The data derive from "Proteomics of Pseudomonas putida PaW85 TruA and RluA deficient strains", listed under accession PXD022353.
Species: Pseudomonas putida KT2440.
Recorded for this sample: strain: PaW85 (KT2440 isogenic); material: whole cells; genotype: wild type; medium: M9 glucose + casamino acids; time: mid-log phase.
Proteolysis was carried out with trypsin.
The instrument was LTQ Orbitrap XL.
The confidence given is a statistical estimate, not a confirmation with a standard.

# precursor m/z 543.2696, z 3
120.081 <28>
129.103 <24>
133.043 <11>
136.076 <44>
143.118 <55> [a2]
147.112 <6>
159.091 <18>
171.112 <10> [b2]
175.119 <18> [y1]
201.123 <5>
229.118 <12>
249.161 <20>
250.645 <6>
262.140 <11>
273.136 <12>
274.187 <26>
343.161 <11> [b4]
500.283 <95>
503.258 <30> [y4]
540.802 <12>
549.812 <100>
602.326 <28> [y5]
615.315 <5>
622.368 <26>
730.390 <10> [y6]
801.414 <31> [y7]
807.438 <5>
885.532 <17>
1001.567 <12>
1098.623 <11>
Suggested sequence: GIDGAEQGVAQVQEAR
How sure: strong, 90%
PTMs: none
Molecular formula: C66H110N22O26
Calculated mass: 1626.7962 Da
Cleavages seen: 7 of 15
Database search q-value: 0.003
From protein: Aerotaxis receptor (PP_2257, Q88KN3)
Taxon: Pseudomonas putida
Precursor neutral mass: 1626.787 Da
Stretches of unproven order: G1-I2, D3-G4, A5-V9, Q13-A15